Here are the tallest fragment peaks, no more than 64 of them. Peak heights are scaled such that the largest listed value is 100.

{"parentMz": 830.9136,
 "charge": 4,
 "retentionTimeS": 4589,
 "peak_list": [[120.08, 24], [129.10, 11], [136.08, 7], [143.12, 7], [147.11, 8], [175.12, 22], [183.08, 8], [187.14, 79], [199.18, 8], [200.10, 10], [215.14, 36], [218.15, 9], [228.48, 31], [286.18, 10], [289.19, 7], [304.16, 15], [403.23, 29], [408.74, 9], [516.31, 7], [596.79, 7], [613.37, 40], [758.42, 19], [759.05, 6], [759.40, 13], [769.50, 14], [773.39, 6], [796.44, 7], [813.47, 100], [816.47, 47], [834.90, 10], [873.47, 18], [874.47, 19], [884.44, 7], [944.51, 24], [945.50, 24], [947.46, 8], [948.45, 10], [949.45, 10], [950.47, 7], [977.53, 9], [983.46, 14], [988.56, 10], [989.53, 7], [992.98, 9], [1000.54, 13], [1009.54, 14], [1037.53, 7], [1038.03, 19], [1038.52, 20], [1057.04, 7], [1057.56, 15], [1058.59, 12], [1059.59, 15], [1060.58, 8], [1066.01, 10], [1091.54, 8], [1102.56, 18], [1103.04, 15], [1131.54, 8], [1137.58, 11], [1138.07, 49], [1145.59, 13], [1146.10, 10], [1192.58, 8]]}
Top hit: NFDREIGHKNPSAMAVESFMATAPFVQIGR
Estimated confidence: 60%
Could also be: n/a
Precursor neutral mass: 3319.625 Da
Fragment ions: 175.12 -> y1, 816.47 -> y7, 408.74 -> y7^2+, 988.56 -> y9, 1059.59 -> y10, 834.90 -> b15^2+, 884.44 -> b16^2+, 1066.01 -> b19^2+, 1131.54 -> b20^2+, 983.46 -> b18-H2O^2+, 120.08 -> Imm-F

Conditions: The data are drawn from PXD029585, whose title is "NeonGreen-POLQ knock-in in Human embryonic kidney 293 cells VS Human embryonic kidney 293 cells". The sample was taken from Homo sapiens. Sample conditions: strain: HEK-293T; material: nuclear extract; extract: mNeonGreen-Trap immunoprecipitation. Digestion of the proteins employed trypsin. Instrument = Orbitrap Exploris 480; fragmentation = HCD.